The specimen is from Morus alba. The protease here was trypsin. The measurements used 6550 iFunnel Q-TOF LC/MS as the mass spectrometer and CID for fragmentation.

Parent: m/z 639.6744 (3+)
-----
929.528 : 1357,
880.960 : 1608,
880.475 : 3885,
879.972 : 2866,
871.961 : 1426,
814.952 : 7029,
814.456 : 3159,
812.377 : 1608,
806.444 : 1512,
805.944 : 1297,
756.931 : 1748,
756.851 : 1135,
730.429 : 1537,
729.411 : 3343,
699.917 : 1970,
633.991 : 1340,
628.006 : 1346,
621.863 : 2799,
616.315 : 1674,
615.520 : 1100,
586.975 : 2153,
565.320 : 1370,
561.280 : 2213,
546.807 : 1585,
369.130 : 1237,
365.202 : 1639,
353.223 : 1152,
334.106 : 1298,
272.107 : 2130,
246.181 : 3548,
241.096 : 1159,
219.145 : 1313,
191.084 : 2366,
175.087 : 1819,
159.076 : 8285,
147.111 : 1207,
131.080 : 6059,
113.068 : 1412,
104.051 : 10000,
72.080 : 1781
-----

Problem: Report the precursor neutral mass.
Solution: 1916.001 Da, obtained as 3 × (m/z − 1.00728).

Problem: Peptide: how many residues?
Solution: It contains 18 residues.

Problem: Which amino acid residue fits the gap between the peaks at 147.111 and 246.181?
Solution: The two peaks differ by 99.070; this matches valine (V), residue mass 99.068.

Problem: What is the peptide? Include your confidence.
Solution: ASMDNGVLTVTVPKEEVK (99%)

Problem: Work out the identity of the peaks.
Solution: 104.051 immonium M, 159.076 b2, 131.080 a2, 880.475 y16²⁺ iso1, 246.181 y2, 729.411 y6, 814.456 y15²⁺, 879.972 y16²⁺, 621.863 y11²⁺, 272.107 b3-H2O, 699.917 y13²⁺, 72.080 immonium V, 756.931 y14²⁺, 806.444 y15-NH3²⁺ iso1, 565.320 y10²⁺, 929.528 y8, 633.991 precursor-NH3³⁺, 334.106 int(SMD), 805.944 y15-NH3²⁺, 147.111 y1

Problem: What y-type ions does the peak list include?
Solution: y1, y2, y6, y8, y10, y11, y13, y14, y15 and y16.

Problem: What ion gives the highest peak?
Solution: For m/z 104.051, the assignment is immonium M: the immonium ion of methionine.

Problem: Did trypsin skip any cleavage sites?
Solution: 1 missed: after K14.